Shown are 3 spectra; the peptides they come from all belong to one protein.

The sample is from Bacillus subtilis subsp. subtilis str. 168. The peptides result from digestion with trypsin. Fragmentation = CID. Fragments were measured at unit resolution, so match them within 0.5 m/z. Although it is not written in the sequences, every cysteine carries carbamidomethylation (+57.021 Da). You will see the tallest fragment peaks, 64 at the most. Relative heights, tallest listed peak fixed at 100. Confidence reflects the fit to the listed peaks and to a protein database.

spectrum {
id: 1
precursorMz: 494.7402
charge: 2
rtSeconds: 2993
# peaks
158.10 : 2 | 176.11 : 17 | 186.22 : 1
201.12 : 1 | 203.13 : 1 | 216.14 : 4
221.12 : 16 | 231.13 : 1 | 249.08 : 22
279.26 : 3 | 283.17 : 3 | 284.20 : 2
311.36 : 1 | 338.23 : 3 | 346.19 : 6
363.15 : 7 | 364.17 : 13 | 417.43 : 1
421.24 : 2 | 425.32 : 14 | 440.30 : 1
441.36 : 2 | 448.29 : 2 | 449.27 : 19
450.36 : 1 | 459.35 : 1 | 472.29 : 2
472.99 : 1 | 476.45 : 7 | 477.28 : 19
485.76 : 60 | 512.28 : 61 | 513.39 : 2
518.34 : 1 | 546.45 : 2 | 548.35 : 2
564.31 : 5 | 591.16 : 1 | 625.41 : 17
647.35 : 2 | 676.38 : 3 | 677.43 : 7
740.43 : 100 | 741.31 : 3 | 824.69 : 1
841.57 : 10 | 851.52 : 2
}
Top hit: FTDISSYR
Confidence: 99%
Could also be: none
Fragment annotation: 158.10 [y1-NH3]; 221.12 [a2]; 249.08 [b2]; 338.23 [y2]; 346.19 [b3-H2O]; 364.17 [b3]; 425.32 [y3]; 449.27 [a4]; 477.28 [b4]; 485.76 [prec-H2O++]; 512.28 [y4]; 513.39 [y4 iso1]; 564.31 [b5]; 625.41 [y5]; 740.43 [y6]; 741.31 [y6 iso1]; 841.57 [y7]

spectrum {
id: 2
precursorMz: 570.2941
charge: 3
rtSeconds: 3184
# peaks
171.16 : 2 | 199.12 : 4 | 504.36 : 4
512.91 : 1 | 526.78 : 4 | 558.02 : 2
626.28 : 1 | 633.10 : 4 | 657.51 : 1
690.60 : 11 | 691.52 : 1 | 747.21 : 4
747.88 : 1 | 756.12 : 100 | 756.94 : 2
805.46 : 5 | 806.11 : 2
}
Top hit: VVMDLVVNHTSTEHK
Confidence: 99%
Could also be: none
Fragment annotation: 199.12 [b2]; 526.78 [y9++]; 558.02 [b5]; 633.10 [y11++]; 690.60 [y12++]; 756.12 [y13++ or b7]; 805.46 [y14++]

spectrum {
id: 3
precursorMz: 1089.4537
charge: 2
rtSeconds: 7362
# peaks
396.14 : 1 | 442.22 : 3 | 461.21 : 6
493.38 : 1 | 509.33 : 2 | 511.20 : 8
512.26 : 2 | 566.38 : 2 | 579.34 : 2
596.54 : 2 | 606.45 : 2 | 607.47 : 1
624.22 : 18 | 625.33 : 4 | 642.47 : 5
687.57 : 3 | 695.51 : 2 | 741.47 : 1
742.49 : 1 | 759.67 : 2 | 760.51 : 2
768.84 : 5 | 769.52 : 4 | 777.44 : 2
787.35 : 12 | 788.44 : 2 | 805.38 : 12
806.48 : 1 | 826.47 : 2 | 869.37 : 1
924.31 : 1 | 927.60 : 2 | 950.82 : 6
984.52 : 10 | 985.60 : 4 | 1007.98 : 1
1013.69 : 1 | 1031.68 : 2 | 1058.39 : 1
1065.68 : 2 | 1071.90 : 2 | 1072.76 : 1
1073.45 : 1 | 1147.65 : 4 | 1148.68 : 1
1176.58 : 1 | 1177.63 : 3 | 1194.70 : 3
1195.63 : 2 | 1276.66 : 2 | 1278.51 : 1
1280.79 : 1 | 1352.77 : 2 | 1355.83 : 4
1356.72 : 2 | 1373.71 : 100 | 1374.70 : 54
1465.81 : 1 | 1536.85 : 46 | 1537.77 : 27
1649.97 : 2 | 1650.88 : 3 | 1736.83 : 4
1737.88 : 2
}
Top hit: DYYSIYPEYGTMEDFER
Confidence: 99%
Could also be: none
Fragment annotation: 442.22 [b3]; 511.20 [b4-H2O]; 512.26 [b4-H2O iso1]; 624.22 [b5-H2O]; 625.33 [b5-H2O iso1]; 642.47 [b5]; 687.57 [y11++]; 695.51 [y5]; 768.84 [y12++]; 777.44 [a6]; 787.35 [b6-H2O]; 788.44 [b6-H2O iso1]; 805.38 [b6]; 806.48 [b6 iso1]; 826.47 [y6]; 927.60 [y7]; 950.82 [y15++]; 984.52 [y8]; 985.60 [y8 iso1]; 1147.65 [y9]; 1148.68 [y9 iso1]; 1177.63 [b9-NH3]; 1194.70 [b9]; 1195.63 [b9 iso1]; 1355.83 [y11-H2O]; 1373.71 [y11]; 1374.70 [y11 iso1]; 1536.85 [y12]; 1537.77 [y12 iso1]; 1649.97 [y13]; 1650.88 [y13 iso1]; 1736.83 [y14]; 1737.88 [y14 iso1]

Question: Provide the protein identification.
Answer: Trehalose-6-phosphate hydrolase (treA, P39795).

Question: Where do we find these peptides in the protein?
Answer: DYYSIYPEYGTMEDFER (70-86), VVMDLVVNHTSTEHK (98-112), FTDISSYR (377-384).

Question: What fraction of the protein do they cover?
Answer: 40 of 561 residues (7%).